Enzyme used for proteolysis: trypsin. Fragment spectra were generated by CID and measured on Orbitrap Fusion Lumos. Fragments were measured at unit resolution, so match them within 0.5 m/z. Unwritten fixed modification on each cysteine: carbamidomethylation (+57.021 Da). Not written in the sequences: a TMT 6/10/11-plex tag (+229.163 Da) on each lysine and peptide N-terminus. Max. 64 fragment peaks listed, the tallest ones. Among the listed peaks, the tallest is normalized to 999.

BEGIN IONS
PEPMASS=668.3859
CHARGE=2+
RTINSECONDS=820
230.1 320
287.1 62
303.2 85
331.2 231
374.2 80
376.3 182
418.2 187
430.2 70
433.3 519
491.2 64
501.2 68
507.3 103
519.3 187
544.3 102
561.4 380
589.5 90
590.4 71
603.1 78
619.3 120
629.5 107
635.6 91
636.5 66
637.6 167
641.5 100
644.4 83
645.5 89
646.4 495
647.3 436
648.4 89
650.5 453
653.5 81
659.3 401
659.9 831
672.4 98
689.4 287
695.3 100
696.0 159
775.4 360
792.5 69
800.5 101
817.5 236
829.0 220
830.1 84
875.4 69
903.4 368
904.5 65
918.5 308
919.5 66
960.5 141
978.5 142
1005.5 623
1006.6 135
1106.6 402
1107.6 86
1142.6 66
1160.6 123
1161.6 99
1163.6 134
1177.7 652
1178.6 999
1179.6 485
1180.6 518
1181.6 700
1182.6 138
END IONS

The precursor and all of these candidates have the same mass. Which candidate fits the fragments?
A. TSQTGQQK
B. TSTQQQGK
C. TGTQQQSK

B

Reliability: almost certain, 99%
Peak identities:
303.2,a1
331.2,b1
376.3,y1
418.2,b2
433.3,y2
491.2,a3
501.2,b3-H2O
519.3,b3
544.3,y3-NH3
561.4,y3
659.3,parent-H2O²⁺
672.4,y4-NH3
689.4,y4
775.4,b5
800.5,y5-NH3
817.5,y5
875.4,a6
903.4,b6
904.5,b6 M+1
918.5,y6
919.5,y6 M+1
960.5,b7
1005.5,y7
1006.6,y7 M+1